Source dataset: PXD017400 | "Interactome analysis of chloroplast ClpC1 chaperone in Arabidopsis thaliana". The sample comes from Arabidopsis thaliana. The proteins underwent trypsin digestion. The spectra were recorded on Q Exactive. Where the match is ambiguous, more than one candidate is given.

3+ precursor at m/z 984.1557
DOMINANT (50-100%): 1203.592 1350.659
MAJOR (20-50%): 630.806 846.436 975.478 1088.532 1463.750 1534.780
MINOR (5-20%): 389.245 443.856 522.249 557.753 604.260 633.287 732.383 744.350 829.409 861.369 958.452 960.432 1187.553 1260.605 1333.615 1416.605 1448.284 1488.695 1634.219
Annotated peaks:
y3	389.245
PTEFE internal	604.260
y6	732.383
y7-NH3	829.409
y7	846.436
y8-NH3	958.452
b9	960.432
y8	975.478
b11	1187.553
y10	1203.592
y11-NH3	1333.615
y11	1350.659
y12	1463.750
y13	1534.780
Possible peptides:
#1 GVAPTEFEEQVTQALFDLENTNQELK | high
Mods: none
Formula: C129H200N32O47
Theoretical neutral mass: 2949.4244 Da
Precursor mass error: +7.1 ppm
From protein: Small ribosomal subunit protein eS7y (RPS7B, Q9M885)
Organism: Arabidopsis thaliana
Measured neutral mass: 2949.445 Da